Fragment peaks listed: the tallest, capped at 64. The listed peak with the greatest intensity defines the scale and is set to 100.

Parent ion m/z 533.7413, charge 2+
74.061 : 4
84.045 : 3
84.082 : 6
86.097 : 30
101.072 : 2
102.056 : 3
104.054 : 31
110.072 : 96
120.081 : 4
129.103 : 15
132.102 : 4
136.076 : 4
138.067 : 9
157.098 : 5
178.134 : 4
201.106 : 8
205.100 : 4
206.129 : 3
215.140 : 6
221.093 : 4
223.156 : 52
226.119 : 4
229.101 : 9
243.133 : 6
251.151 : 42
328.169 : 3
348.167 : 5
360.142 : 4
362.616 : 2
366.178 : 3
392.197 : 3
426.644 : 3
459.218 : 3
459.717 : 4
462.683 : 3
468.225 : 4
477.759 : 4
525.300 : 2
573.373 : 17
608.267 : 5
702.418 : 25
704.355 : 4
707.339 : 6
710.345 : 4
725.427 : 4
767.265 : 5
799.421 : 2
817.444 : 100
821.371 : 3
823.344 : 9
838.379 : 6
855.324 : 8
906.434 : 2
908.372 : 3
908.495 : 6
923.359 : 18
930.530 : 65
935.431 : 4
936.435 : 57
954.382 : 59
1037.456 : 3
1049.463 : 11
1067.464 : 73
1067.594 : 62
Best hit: MPMVTDNKM - 90%
Modified residues: none; Elemental formula: C43H75N11O14S3; Share of listed intensity explained: 9%; Protein match: Serine/threonine-protein kinase ATR (ATR, Q13535); Position in protein: 2050-2058; Measured neutral mass: 1065.468 Da
Ions assigned: y3 (392.197); y5 (608.267); y6 (707.339); y7 (838.379); y8 (935.431); y8++ (468.225); b2 (229.101); b3 (360.142); a2 (201.106); imm. T (74.061); imm. K-NH3 (84.082); imm. M (104.054)

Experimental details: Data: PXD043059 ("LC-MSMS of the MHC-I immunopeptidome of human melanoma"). Organism(s): Homo sapiens. Sample details: extract: MHC class I immunoprecipitated peptides. Sample preparation did not include digestion with a protease. The spectra were recorded on orbitrap.